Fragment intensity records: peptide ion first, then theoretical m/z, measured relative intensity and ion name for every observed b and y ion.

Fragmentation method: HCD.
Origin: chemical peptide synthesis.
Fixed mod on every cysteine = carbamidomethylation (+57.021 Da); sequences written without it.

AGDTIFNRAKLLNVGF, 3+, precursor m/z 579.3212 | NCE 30
129.07(32) (b2)
166.09(100) (y1)
223.11(67) (y2)
244.09(21) (b3)
322.18(9) (y3)
345.14(28) (b4)
436.22(5) (y4)
458.22(11) (b5)
549.30(5) (y5)
566.34(4) (y10^2)
594.33(6) (b11^2)
639.87(29) (y11^2)
650.87(3) (b12^2)
696.41(25) (y12^2)
707.89(25) (b13^2)
746.94(25) (y13^2)
757.43(6) (b14^2)
785.94(10) (b15^2)
804.45(30) (y14^2)
832.96(40) (y15^2)
875.44(7) (b8)
946.47(11) (b9)
1074.57(4) (b10)

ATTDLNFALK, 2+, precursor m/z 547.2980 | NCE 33
147.11(30) (y1)
173.09(63) (b2)
260.20(22) (y2)
331.23(24) (y3)
353.22(1) (y6^2)
389.17(5) (b4)
410.73(2) (y7^2)
461.26(5) (y8^2)
478.30(21) (y4)
502.25(2) (b5)
511.78(2) (y9^2)
592.35(42) (y5)
705.43(60) (y6)
820.46(74) (y7)
921.50(100) (y8)
1022.55(4) (y9)

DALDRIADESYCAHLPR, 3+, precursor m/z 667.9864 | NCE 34
175.12(27) (y1)
187.07(20) (b2)
261.66(43) (y4^2)
272.17(84) (y2)
297.18(14) (y5^2)
300.16(4) (b3)
377.19(28) (y6^2)
385.26(61) (y3)
435.72(3) (b8^2)
458.73(15) (y7^2)
500.24(5) (b9^2)
502.24(14) (y8^2)
522.31(84) (y4)
543.76(3) (b10^2)
566.76(9) (y9^2)
571.28(21) (b5)
593.35(83) (y5)
625.29(3) (b11^2)
659.80(7) (y11^2)
684.37(19) (b6)
716.34(3) (y12^2)
753.38(100) (y6)
755.40(26) (b7)
794.39(7) (y13^2)
809.35(9) (b14^2)
851.90(15) (y14^2)
870.43(65) (b8)
908.44(24) (y15^2)
916.45(29) (y7)
999.47(38) (b9)
1003.48(19) (y8)
1086.51(46) (b10)
1132.52(7) (y9)
1247.55(5) (y10)
1249.57(24) (b11)
1318.58(11) (y11)
1409.60(5) (b12)
1480.64(17) (b13)

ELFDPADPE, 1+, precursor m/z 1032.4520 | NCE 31
148.06(5) (y1)
243.13(42) (b2)
245.11(100) (y2)
360.14(34) (y3)
390.20(4) (b3)
505.23(25) (b4)
528.23(64) (y5)
602.28(6) (b5)
643.26(7) (y6)
673.32(8) (b6)
788.35(17) (b7)

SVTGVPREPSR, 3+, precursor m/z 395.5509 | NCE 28
175.12(2) (y1)
187.11(7) (b2)
359.20(3) (y3)
371.20(4) (y6^2)
420.74(1) (y7^2)
449.25(12) (y8^2)
499.77(100) (y9^2)
549.31(2) (y10^2)

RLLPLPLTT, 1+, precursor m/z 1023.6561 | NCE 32
221.11(12) (y2)
270.19(9) (b2)
383.28(35) (b3)
431.25(100) (y4)
593.41(45) (b5)
641.39(35) (y6)
754.47(19) (y7)
803.55(10) (b7)
904.60(53) (b8)

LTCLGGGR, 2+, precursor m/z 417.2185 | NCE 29
175.12(34) (y1)
215.14(17) (b2)
289.16(7) (y3)
310.15(15) (y6^2)
346.18(76) (y4)
360.68(7) (y7^2)
375.17(5) (b3)
459.27(61) (y5)
619.30(100) (y6)
720.35(37) (y7)

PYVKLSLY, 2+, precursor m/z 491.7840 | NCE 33
182.08(100) (y1)
261.12(84) (b2)
295.17(25) (y2)
301.19(5) (b5^2)
344.71(10) (b6^2)
360.19(36) (b3)
382.20(3) (y3)
401.25(11) (b7^2)
488.29(22) (b4)
495.28(6) (y4)
601.37(20) (b5)
623.38(44) (y5)
688.40(31) (b6)
722.44(62) (y6)
801.49(13) (b7)
885.51(43) (y7)

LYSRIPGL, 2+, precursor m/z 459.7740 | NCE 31
132.10(5) (y1)
277.15(3) (b2)
286.18(21) (y3)
399.26(2) (y4)
403.23(1) (y7^2)
520.29(18) (b4)
555.36(3) (y5)
633.37(8) (b5)
642.39(100) (y6)
787.45(11) (b7)
805.46(59) (y7)

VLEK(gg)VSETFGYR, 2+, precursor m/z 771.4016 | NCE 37
175.12(15) (y1)
213.16(13) (b2)
338.18(4) (y2)
395.20(7) (y3)
542.27(9) (y4)
584.34(4) (b4)
643.32(21) (y5)
772.36(15) (y6)
859.39(100) (y7)
958.46(73) (y8)
1200.60(24) (y9)
1329.64(23) (y10)

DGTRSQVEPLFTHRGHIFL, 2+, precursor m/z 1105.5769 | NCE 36
274.10(3) (b3)
430.20(9) (b4)
485.73(2) (b9^2)
517.24(4) (b5)
586.33(2) (y5)
645.30(2) (b6)
742.44(4) (y6)
812.91(5) (b14^2)
841.42(4) (b15^2)
873.41(20) (b8)
879.49(7) (y7)
909.95(4) (b16^2)
966.50(3) (b17^2)
969.03(3) (y16^2)
980.54(5) (y8)
1019.55(3) (y17^2)
1040.03(12) (b18^2)
1048.06(100) (y18^2)
1083.54(11) (b10)
1127.61(4) (y9)
1230.61(3) (b11)
1331.66(2) (b12)
1337.75(14) (y11)
1466.79(3) (y12)